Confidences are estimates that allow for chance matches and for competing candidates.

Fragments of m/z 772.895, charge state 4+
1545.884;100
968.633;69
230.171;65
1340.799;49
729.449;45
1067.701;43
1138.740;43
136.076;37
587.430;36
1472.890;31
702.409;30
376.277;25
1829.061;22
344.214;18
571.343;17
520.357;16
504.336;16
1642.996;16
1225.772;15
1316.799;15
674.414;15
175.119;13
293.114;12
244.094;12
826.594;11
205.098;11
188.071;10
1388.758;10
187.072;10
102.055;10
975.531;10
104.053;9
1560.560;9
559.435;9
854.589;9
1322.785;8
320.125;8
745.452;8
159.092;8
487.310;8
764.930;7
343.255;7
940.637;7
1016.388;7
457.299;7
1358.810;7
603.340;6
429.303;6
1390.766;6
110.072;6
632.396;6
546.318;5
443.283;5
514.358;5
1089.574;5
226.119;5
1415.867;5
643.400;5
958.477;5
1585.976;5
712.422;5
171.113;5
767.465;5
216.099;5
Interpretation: TGYESGEYEMLGEGLGVK[+229.1629]ETPQQK[+229.1629] (prob. 90%)
Chemical formula: C129[13C]8H216N30[15N]2O46S
Matched intensity: 33%
From protein: Dynactin subunit 2 (DCTN2, Q13561)
Protein's organism: Homo sapiens
Measured neutral mass: 3087.551 Da
Order taken from the database: T1-E9, M10-L11, G12-E13, K18-T20
Fragment annotation:
immonium E: 102.055
immonium M: 104.053
immonium Y: 136.076
whole tag: 230.171
internal GEG: 244.094
y1: 376.277
y2-NH3: 487.310
y2: 504.336
internal GVK[+229.1629]: 514.358
y3: 632.396
internal GVK[+229.1629]E: 643.400
y4-NH3: 712.422
y4: 729.449
b9: 1016.388
y7: 1316.799
y8: 1415.867
y9: 1472.890
y10: 1585.976
y11: 1642.996
y13: 1829.061

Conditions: Sample organism: Homo sapiens. Conditions of this sample: strain: iPSC line with NKX2-1 GFP and SFTPC tdTomato reporters; material: iPSC-derived alveolar epithelial type 2 cells; genotype: doxycycline-inducible KRAS G12D in AAVS1; extract: whole proteome; tmt mix: doxycycline vs vehicle. The proteins were cleaved with trypsin. Acquisition was done on Q Exactive HF-X. Multiply charged fragments may be listed at their singly charged m/z, since the data were charge-deconvoluted.